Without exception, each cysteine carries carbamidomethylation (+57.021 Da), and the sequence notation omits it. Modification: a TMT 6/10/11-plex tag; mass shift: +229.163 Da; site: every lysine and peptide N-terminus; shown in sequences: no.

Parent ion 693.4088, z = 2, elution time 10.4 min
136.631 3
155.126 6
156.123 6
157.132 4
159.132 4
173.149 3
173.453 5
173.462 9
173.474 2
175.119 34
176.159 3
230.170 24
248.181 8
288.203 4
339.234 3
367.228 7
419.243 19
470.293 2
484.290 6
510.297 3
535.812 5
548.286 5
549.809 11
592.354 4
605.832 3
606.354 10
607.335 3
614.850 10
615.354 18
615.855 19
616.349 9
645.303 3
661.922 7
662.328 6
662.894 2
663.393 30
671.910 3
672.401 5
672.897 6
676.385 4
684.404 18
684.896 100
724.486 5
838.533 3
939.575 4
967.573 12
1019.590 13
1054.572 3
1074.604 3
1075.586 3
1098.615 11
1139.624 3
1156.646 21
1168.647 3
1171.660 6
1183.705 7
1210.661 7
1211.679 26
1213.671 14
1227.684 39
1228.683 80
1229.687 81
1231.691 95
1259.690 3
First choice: HKNEMLR
Confidence: secure, 99%
Formula: C54[13C]8H106N16[15N]2O15S; Calculated monoisotopic mass: 1384.8015 Da; Mass error: +1.1 ppm; Explained intensity: 34%; Bond coverage: 6 of 6; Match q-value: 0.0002; Measured neutral mass: 1384.803 Da
Peak annotations:
  175.12 y1
  230.17 cleaved tag
  288.20 y2
  339.23 a1
  367.23 b1
  419.24 y3
  484.29 b4^2
  510.30 y6^2
  548.29 y4
  549.81 b5^2
  606.35 b6^2
  645.30 y5-NH3
  662.33 y5
  684.40 prec-H2O^2
  684.90 prec-NH3^2
  724.49 b2
  838.53 b3
  939.58 a4
  967.57 b4
  1019.59 y6
  1098.62 b5

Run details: The sample was obtained from Homo sapiens. Sample details: material: sperm from semen; clinical group: normal. Digestion enzyme: trypsin. Note that the data were acquired on Orbitrap Fusion with HCD fragmentation.